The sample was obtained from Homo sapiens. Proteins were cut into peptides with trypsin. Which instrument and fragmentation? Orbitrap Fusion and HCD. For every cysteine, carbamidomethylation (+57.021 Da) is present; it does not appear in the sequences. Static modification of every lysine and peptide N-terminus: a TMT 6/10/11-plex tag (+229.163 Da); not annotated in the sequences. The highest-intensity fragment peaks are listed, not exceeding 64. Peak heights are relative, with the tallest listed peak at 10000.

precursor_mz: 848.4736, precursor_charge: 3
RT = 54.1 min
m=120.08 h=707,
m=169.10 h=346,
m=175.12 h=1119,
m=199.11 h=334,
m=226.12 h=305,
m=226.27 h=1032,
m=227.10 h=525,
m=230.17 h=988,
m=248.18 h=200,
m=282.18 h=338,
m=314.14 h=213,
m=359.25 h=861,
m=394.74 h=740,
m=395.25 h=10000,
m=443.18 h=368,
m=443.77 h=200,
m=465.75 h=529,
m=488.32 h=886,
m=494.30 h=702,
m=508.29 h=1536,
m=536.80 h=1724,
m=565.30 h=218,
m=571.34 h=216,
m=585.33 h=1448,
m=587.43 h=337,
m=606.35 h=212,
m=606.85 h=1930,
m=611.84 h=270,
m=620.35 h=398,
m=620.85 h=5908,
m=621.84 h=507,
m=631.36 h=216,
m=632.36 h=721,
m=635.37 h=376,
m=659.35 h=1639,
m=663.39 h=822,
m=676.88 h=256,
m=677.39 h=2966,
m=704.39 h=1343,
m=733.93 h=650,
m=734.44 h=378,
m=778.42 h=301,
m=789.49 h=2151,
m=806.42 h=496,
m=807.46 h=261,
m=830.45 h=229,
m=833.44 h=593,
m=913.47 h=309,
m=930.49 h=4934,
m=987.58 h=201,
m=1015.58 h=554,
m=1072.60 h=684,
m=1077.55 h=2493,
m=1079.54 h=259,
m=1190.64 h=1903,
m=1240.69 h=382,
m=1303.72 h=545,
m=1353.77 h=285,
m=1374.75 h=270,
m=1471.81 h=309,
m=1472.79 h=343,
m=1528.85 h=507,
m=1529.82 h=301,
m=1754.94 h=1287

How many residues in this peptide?
19 amino acid residues.

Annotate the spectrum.
175.12,y1 +R
488.32,y4 +LSI
704.39,y6 +SE
833.44,y7 +E
930.49,y8 +P
465.75,y8^2
1077.55,y9 +F
1190.64,y10 +L
1303.72,y11 +L
1374.75,y12 +A
1471.81,y13 +P
1528.85,y14 +G
1754.94,y16 +PE
587.43,b1 +K
789.49,b3 +SD
395.25,b3^2
443.77,b4^2 +P
1015.58,b5 +E
508.29,b5^2
1072.60,b6 +G
536.80,b6^2
585.33,b7^2 +P
1240.69,b8 +A
620.85,b8^2
1353.77,b9 +L
677.39,b9^2
733.93,b10^2 +L
807.46,b11^2 +F
913.47,y8-17
611.84,b8-18^2
987.58,a5
169.10,int(PA)
199.11,int(PE-28)
226.12,int(GPA)
227.10,int(PE)
282.18,int(PAL)
314.14,int(PES)
443.18,int(PESE)
565.30,int(PEGPAL)
120.08,imm F
230.17,whole tag

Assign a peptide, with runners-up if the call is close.
KSDPEGPALLFPESELSIR (near certain, 99%)

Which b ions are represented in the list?
b1, b3, b4, b5, b6, b7, b8, b9, b10 and b11.